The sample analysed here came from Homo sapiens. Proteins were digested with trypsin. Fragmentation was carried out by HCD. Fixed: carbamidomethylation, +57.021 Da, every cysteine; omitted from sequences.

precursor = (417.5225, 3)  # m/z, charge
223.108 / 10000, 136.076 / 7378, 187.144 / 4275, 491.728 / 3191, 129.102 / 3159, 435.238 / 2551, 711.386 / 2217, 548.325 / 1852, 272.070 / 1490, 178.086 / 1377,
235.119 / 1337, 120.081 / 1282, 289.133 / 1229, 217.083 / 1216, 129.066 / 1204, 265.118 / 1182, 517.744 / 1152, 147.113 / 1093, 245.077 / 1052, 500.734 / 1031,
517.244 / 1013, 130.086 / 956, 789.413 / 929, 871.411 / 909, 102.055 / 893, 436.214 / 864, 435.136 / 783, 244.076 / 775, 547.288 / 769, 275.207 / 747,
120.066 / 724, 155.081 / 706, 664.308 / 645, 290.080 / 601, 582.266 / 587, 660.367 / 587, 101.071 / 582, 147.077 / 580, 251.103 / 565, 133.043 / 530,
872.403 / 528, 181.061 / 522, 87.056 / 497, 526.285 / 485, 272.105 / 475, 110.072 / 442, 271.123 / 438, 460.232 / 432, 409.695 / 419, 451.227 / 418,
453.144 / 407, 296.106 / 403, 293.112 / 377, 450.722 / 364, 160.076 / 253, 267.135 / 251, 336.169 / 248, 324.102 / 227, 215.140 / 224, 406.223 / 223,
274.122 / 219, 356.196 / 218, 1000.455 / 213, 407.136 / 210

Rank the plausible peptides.
SYECYICKK
Confidence: high, 99%

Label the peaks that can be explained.
147.11: y1
275.21: y2
435.24: y3
548.33: y4
711.39: y5
356.20: y5 2+
871.41: y6
436.21: y6 2+
1000.46: y7
500.73: y7 2+
582.27: y8 2+
251.10: b2
129.10: y1-H2O
130.09: y1-NH3
491.73: y7-H2O 2+
223.11: a2
265.12: int(YE-CO)
272.07: int(EC-H2O)
274.12: int(IC)
289.13: int(CK)
290.08: int(EC)
293.11: int(YE)
296.11: int(CY-CO)
324.10: int(CY)
435.14: int(YEC-H2O)
453.14: int(YEC)
102.06: immonium E
133.04: immonium C(cam)
136.08: immonium Y

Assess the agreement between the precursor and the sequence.
Error -1.2 ppm vs. calculated m/z 417.5230.

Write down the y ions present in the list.
y1, y2, y3, y4, y5, y6, y7 and y8.

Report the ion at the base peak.
That's a2 at m/z 223.108, in other words the first 2 residues (SY), charge 1+, minus CO.

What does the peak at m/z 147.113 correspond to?
The peak at m/z 147.113 is assigned to y1, which represents the last residue (K), charge 1+.